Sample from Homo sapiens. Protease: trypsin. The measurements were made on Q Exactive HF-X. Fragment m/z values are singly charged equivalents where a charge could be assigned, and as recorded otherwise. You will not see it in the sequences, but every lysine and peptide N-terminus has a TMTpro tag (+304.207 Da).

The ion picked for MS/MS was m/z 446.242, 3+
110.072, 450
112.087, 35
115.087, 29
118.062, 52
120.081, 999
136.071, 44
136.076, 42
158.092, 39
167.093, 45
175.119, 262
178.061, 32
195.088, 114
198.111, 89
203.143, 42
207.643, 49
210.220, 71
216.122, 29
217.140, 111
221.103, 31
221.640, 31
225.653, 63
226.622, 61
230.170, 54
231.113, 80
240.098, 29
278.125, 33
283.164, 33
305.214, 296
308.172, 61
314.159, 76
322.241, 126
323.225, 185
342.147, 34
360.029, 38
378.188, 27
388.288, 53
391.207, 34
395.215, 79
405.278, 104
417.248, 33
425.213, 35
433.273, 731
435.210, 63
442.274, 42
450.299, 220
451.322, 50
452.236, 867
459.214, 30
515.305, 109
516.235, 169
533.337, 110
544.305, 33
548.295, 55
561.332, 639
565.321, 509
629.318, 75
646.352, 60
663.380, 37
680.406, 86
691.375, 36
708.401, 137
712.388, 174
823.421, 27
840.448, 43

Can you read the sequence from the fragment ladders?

Neutral mass 1335.704 Da (precursor m/z 446.242, 3+).

Stepping through the y ions from the C-terminus, beginning from water plus a proton (19.018):
y1 175.119: +156.101 = R
y3 459.214: +284.095 = possibly H + M(+15.99)
y4 516.235: +57.021 = G
y5 629.318: +113.083 = L/I
MH+ minus the last y ion: 707.39 = a gap, left open

b ions in order from the N-terminus, measured from a proton (1.007):
b1 433.273: +432.266 = Q with the terminal +304.21
b2 561.332: +128.059 = Q
b3 708.401: +147.069 = F

So far the sequence reads QQFLG{284.095}R, with masses in place of the unread parts. L = Leu or Ile.

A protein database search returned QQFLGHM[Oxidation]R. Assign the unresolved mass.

The gap of 284.095 is HM[Oxidation], calculated 284.094.
Peptide mass: 1335.704 Da (calculated).

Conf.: secure, 99%
Peak labels: 110.072 immonium H, 112.087 immonium R-NH3, 120.081 immonium F, 158.092 y1-NH3, 167.093 int(GH-CO), 175.119 y1, 195.088 int(GH), 305.214 cleaved tag, 308.172 int(LGH), 395.215 y3-CH4SO, 405.278 a1, 433.273 b1, 452.236 y4-CH4SO, 459.214 y3, 516.235 y4, 533.337 a2, 544.305 b2-NH3, 561.332 b2, 565.321 y5-CH4SO, 629.318 y5, 680.406 a3, 691.375 b3-NH3, 708.401 b3, 712.388 y6-CH4SO, 840.448 y7-CH4SO